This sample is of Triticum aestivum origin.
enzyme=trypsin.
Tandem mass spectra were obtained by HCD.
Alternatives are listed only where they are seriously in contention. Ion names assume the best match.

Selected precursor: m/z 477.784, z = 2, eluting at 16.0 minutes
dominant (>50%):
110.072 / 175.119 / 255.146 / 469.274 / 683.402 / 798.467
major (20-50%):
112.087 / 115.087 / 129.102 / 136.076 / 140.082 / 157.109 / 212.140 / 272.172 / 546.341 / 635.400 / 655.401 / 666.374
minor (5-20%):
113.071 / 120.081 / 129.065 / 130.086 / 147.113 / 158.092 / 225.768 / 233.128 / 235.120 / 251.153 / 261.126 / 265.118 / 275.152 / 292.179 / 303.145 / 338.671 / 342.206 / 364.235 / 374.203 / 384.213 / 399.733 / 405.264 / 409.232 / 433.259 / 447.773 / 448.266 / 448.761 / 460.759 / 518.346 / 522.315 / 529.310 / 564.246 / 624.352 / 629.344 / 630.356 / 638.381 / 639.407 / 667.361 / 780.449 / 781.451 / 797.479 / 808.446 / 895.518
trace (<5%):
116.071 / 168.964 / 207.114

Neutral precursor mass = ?
The value is 953.553 Da, the product of (m/z − 1.00728) and 2.

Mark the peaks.
110.07 H immonium | 112.09 R-NH3 immonium | 136.08 Y immonium | 157.11 y1-H2O | 158.09 y1-NH3 | 175.12 y1 | 235.12 internal HP | 251.15 internal LH | 255.15 y2-NH3 | 272.17 y2 | 292.18 a2 | 303.15 b2-NH3 | 342.21 b5++ | 364.24 internal ILH | 399.73 y6++ | 405.26 a3 | 409.23 y3 | 433.26 b3 | 469.27 precursor-NH3++ | 518.35 a4 | 522.32 y4 | 529.31 b4-NH3 | 546.34 b4 | 635.40 y5 | 655.40 a5 | 666.37 b5-NH3 | 683.40 b5 | 780.45 b6 | 798.47 y6

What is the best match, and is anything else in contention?
1) RYILHPR: 99%

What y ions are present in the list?
y1, y2, y3, y4, y5 and y6.

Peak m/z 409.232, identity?
m/z 409.232, ion y3, the last 3 residues (HPR), charge 1+.

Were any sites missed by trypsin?
missed=1; after R1.

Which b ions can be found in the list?
b3, b4, b5 and b6.